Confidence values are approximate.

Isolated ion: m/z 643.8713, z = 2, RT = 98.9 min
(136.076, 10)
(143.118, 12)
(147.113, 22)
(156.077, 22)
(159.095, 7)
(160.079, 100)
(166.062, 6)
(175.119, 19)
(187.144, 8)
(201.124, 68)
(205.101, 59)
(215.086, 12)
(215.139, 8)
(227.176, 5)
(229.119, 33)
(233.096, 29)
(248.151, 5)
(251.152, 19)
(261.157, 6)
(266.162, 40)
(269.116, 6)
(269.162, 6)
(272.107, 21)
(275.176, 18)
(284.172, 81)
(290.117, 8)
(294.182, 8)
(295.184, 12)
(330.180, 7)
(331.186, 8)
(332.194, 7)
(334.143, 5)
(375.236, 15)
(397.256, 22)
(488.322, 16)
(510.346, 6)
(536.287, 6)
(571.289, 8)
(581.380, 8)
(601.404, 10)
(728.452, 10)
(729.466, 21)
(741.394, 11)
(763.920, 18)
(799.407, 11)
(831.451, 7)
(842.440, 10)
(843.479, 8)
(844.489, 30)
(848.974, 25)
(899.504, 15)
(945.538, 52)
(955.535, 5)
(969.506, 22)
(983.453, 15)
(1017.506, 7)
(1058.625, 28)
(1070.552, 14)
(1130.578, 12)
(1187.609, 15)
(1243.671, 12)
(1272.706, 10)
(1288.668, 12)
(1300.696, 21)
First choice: DILTDQLITVR
P(correct): 0.99
Molecular formula: C56H99N15O19
Calculated monoisotopic mass: 1285.7242 Da
Mass error: +3.0 ppm
Matched intensity: 25%
Bond coverage: 8 of 10
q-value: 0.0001
Order not shown by the fragments: D1-I2, T9-V10
Peak labels: 175.119 y1, 375.236 y3, 488.322 y4, 601.404 y5, 729.466 y6, 844.489 y7, 945.538 y8, 1058.625 y9, 229.119 b2, 201.124 a2
Another precursor seems to contribute: MTGIADRLDIDFAIIHK [z=3] - 147.113 y1, 233.096 b2, 284.172 y2, 290.117 b3, 397.256 y3, 581.380 y5, 728.452 y6, 843.479 y7

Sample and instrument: Organism of origin: Bombyx mori. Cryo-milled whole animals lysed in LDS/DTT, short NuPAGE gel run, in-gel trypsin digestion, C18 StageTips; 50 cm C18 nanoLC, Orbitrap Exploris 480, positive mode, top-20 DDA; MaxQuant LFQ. Conditions of this sample: material: whole animal; time: pupa, day 3 post-pupation; stage: pupa. Peptides were produced with trypsin as the protease. Spectra from Orbitrap Exploris 480, fragmentation method HCD.